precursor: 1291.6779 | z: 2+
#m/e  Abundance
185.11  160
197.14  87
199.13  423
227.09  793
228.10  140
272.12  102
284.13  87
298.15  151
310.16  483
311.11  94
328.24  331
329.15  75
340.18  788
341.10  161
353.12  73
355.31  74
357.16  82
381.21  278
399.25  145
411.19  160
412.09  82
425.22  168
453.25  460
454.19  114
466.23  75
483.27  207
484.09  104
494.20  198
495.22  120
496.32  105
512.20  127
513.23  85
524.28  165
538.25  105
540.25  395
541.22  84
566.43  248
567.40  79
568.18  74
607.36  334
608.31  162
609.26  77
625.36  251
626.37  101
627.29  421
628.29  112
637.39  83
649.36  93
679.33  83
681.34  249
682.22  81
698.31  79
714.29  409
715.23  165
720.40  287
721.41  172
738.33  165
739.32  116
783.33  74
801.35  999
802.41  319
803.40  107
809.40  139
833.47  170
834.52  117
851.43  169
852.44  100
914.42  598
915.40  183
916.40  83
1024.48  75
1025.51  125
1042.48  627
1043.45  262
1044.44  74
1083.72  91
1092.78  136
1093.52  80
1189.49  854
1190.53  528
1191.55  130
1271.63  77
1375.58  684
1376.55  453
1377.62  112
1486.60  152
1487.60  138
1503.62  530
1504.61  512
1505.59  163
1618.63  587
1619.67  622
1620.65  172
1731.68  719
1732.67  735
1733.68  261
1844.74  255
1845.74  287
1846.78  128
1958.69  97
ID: LLTAPELILDQWFQLSSSGPNSR(+10), secure
Explained intensity: 72%; Bonds covered: 19 of 22; Source protein: Extended synaptotagmin-1 (ESYT1, Q9BSJ8); Location: 564-586; Order not shown by the fragments: P5-E6, P20-N21
Fragment matches:
* 185.11 = y1 +R(+10)
* 272.12 = y2 +S
* 483.27 = y4 +PN
* 540.25 = y5 +G
* 627.29 = y6 +S
* 714.29 = y7 +S
* 801.35 = y8 +S
* 914.42 = y9 +L
* 1042.48 = y10 +Q
* 1189.49 = y11 +F
* 1375.58 = y12 +W
* 1503.62 = y13 +Q
* 1618.63 = y14 +D
* 1731.68 = y15 +L
* 1844.74 = y16 +I
* 1092.78 = y19^2 +PEL
* 227.09 = b2 +LL
* 328.24 = b3 +T
* 399.25 = b4 +A
* 625.36 = b6 +PE
* 738.33 = b7 +L
* 851.43 = b8 +I
* 466.23 = y4-NH3
* 783.33 = y8-H2O
* 1024.48 = y10-H2O
* 1025.51 = y10-NH3
* 1486.60 = y13-NH3
* 310.16 = b3-H2O
* 381.21 = b4-H2O
* 607.36 = b6-H2O
* 720.40 = b7-H2O
* 833.47 = b8-H2O
* 199.13 = a2
* 541.22 = y5 M+1
* 608.31 = b6-H2O M+1
* 626.37 = b6 M+1
* 628.29 = y6 M+1
* 715.23 = y7 M+1
* 721.41 = b7-H2O M+1
* 802.41 = y8 M+1
* 834.52 = b8-H2O M+1
* 852.44 = b8 M+1
* 915.40 = y9 M+1
* 1043.45 = y10 M+1
* 1190.53 = y11 M+1
* 1376.55 = y12 M+1
* 1487.60 = y13-NH3 M+1
* 1504.61 = y13 M+1
* 1619.67 = y14 M+1
* 1732.67 = y15 M+1
* 1845.74 = y16 M+1

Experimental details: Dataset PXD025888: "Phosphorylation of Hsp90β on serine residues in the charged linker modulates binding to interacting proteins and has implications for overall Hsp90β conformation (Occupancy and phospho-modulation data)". Material from Homo sapiens was analysed. The data come from Orbitrap Fusion. Fragment m/z values are accurate only to about 0.5.